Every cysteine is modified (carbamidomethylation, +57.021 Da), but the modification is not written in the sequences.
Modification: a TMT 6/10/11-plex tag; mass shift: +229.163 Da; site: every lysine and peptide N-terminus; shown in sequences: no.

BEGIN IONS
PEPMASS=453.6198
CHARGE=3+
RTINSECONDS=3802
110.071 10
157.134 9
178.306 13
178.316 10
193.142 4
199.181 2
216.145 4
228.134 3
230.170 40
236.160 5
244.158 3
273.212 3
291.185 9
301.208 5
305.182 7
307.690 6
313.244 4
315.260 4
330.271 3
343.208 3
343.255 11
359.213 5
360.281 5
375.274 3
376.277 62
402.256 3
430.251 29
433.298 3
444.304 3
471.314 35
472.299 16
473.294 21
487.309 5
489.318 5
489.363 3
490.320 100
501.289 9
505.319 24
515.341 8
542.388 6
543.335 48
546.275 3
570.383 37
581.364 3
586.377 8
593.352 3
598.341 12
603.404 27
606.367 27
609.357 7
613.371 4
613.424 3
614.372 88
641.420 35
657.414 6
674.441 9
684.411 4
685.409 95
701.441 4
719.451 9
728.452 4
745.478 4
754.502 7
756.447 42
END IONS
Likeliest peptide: AEIAAALNK
Certainty: 99%
Modified residues: only the fixed ones
Chemical formula: C55[13C]8H109N13[15N]2O17
Measured neutral mass: 1357.838 Da
Fragment matches: [(376.277, "y1 +K"), (490.320, "y2 +N"), (603.404, "y3 +L"), (674.441, "y4 +A"), (745.478, "y5 +A"), (301.208, "b1 +A"), (430.251, "b2 +E"), (543.335, "b3 +I"), (614.372, "b4 +A"), (685.409, "b5 +A"), (756.447, "b6 +A"), (473.294, "y2-NH3"), (586.377, "y3-NH3"), (657.414, "y4-NH3"), (728.452, "y5-NH3"), (273.212, "a1"), (402.256, "a2"), (515.341, "a3"), (228.134, "int. LN"), (230.170, "intact tag")]

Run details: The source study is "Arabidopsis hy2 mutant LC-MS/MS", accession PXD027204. Taxon: Arabidopsis thaliana. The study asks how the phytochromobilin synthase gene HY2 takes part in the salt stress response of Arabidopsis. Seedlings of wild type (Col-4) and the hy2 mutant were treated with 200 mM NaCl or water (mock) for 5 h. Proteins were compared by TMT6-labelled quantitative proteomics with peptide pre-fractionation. The peptides come from proteins digested with trypsin. Instrument used: Orbitrap Fusion Lumos. Fragmentation used: HCD.